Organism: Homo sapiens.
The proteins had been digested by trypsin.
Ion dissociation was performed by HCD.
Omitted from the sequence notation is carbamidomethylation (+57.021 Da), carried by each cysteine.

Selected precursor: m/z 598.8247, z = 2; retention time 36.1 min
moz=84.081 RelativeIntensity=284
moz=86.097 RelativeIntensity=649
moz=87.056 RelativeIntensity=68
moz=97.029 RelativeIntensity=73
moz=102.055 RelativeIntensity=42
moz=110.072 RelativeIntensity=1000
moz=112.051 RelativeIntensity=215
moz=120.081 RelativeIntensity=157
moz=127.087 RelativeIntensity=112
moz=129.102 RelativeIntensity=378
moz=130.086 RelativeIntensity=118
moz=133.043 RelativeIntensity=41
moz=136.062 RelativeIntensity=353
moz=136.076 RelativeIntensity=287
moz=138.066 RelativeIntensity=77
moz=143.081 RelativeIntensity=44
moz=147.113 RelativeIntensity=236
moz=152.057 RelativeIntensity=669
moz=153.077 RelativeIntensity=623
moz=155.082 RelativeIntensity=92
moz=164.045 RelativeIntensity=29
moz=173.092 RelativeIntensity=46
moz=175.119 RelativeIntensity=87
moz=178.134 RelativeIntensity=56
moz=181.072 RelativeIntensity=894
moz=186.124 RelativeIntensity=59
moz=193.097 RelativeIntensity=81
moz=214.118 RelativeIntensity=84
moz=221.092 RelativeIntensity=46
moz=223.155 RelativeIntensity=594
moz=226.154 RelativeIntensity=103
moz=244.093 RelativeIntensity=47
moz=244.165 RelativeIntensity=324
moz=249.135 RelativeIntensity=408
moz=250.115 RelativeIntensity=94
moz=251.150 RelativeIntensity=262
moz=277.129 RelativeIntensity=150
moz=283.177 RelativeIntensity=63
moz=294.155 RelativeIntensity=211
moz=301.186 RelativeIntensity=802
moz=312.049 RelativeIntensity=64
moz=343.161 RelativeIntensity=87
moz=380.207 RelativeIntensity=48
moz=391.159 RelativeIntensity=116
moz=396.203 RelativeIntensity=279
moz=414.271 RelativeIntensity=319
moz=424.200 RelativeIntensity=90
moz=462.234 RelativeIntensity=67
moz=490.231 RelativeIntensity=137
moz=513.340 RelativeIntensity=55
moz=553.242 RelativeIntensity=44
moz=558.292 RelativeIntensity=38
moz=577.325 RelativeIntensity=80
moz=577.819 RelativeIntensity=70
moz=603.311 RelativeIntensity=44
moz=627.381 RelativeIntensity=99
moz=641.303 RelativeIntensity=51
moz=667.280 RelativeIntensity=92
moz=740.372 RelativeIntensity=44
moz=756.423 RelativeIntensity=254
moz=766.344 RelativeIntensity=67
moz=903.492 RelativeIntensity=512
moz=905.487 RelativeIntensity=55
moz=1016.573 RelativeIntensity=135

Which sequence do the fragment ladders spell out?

The precursor sits at m/z 598.8247 with charge 2+, so the neutral mass is 1195.635 Da.

We read the y series from the C-terminus, starting from water plus a proton (19.018):
y1 147.113: +128.095 = K
y2 244.165: +97.052 = P
y3 301.186: +57.021 = G
y4 414.271: +113.085 = L/I
y5 513.340: +99.069 = V
y6 627.381: +114.041 = N
y7 756.423: +129.042 = E
y8 903.492: +147.069 = F
y9 1016.573: +113.081 = L/I
Going from the last y ion to the whole peptide (MH+): 180.07 = H with the terminal +43.01

Series: b; read from: N-terminus; start: a proton (1.007):
b1 181.072: +180.065 = H with the terminal +43.01
b2 294.155: +113.083 = L/I

Record: peptide (carb)-HIFENVIGPK, matched; mass 1195.635 Da, calculated. Note that the steps do not separate L from I.

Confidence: 99%
Identified fragments: 84.081 is immonium K-NH3 | 86.097 is immonium L/I | 87.056 is immonium N | 102.055 is immonium E | 110.072 is immonium H | 120.081 is immonium F | 127.087 is int GP-CO | 129.102 is y(1)-H2O | 130.086 is y(1)-NH3 | 147.113 is y(1) | 153.077 is a(1) | 155.082 is int GP | 181.072 is b(1) | 186.124 is int NV-CO | 214.118 is int NV | 226.154 is y(2)-H2O | 244.093 is int EN | 244.165 is y(2) | 283.177 is y(3)-H2O | 294.155 is b(2) | 301.186 is y(3) | 343.161 is int ENV | 391.159 is int FEN | 414.271 is y(4) | 490.231 is int FENV | 513.340 is y(5) | 627.381 is y(6) | 667.280 is b(5)-NH3 | 756.423 is y(7) | 766.344 is b(6)-NH3 | 903.492 is y(8) | 1016.573 is y(9)